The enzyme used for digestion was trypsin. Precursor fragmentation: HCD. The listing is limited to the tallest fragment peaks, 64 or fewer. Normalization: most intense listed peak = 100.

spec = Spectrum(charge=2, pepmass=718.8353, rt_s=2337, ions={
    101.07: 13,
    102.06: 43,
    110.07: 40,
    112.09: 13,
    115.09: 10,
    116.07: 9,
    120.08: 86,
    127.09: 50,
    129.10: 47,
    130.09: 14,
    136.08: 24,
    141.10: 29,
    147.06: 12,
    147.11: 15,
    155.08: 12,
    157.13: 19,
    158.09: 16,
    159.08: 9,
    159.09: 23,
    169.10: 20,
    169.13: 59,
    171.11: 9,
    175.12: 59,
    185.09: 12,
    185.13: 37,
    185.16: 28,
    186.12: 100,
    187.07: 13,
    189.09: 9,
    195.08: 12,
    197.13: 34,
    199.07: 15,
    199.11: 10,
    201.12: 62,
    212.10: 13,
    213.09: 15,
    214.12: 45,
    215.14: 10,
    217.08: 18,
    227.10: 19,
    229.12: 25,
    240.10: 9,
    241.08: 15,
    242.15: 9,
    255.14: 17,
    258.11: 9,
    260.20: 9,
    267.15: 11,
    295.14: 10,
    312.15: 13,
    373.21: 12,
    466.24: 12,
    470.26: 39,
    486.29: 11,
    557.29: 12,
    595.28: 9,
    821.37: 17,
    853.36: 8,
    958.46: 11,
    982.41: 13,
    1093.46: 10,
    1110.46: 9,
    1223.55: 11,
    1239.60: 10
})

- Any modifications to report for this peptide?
  The answer is no.

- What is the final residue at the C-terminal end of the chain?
  Arginine [R].

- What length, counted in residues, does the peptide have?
  12 residues in total.

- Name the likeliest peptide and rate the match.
  NVIQEEEESFGR [very strong]

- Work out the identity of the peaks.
  186.12 = a2, 120.08 = immonium F, 175.12 = y1, 214.12 = b2, 102.06 = immonium E, 470.26 = VIQE internal, 158.09 = y1-NH3, 982.41 = y8, 112.09 = immonium R-NH3, 101.07 = immonium Q, 466.24 = y4, 1223.55 = y10, 1093.46 = y9-NH3, 595.28 = y5, 1110.46 = y9, 853.36 = y7

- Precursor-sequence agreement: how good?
  Error -1.3 ppm vs. calculated m/z 718.8362.